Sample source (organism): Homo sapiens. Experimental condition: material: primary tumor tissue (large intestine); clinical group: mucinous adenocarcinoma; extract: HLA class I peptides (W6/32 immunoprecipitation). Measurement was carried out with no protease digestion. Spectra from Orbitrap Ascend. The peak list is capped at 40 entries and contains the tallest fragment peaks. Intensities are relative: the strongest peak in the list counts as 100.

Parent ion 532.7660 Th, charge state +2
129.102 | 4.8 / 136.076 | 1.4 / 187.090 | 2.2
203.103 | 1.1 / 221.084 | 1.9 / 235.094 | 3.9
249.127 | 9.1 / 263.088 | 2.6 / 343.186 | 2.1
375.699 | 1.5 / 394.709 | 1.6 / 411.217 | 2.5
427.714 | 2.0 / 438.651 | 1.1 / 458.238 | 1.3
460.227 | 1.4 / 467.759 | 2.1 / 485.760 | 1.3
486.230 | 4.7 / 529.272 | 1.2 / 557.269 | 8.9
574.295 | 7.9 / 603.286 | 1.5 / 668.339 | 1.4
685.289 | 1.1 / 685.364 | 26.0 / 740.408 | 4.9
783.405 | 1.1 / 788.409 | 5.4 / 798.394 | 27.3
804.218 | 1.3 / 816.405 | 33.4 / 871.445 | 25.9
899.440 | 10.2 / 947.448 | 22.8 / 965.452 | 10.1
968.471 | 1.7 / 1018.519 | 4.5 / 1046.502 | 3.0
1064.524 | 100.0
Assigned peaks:
| m/z | ion |
|---|---|
| 249.13 | y2 |
| 486.23 | b4 |
| 557.27 | b5 |
| 685.36 | b6 |
| 343.19 | b6++ |
| 816.41 | b7 |
| 947.45 | b8 |
| 668.34 | b6-NH3 |
| 798.39 | b7-H2O |
| 458.24 | a4 |
| 529.27 | a5 |
| 788.41 | a7 |
| 1064.52 | prec |
| 460.23 | EAKM internal |
Peptide call: REAEAKMMV [0.99]
Modified residues: none
Chemical formula: C43H77N13O14S2
Mass error: +1.9 ppm
Matched intensity: 70%
Backbone bonds with an ion: 5 of 8
From protein: Sorting nexin-2 (SNX2, O60749)
Species: Homo sapiens
Precursor neutral mass: 1063.517 Da